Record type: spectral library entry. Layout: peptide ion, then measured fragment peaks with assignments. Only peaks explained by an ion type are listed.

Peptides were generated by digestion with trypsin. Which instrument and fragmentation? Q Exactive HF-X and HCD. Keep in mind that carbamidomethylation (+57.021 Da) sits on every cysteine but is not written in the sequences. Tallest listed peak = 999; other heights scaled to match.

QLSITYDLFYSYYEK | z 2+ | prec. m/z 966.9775
<pre>
* 1691.799 (420) <y13>
* 1491.690 (672) <y11>
* 1390.635 (479) <y10>
* 1227.576 (511) <y9>
* 1112.547 (307) <y8>
* 999.444 (400) <y7>
* 958.478 (572) <parent-NH3²⁺>
* 957.976 (376) <parent-H2O²⁺>
* 852.394 (445) <y6>
* 689.323 (450) <y5>
* 602.293 (249) <y4>
* 526.294 (296) <b5-NH3>
* 439.224 (282) <y3>
* 424.263 (218) <b4-H2O>
* 329.187 (346) <b3>
* 312.155 (177) <b3-NH3>
* 311.175 (451) <b3-H2O>
* 242.153 (735) <b2>
* 224.142 (242) <b2-H2O>
* 215.142 (314) <internal IT>
* 214.158 (999) <a2>
* 197.131 (545) <internal IT-H2O>
* 187.147 (197) <internal IT-CO>
* 147.115 (250) <y1>
* 136.077 (337) <immonium Y>
* 129.104 (204) <y1-H2O>
* 120.081 (181) <immonium F>
* 101.072 (180) <a1>
</pre>
Confidence in the match: confident, 99%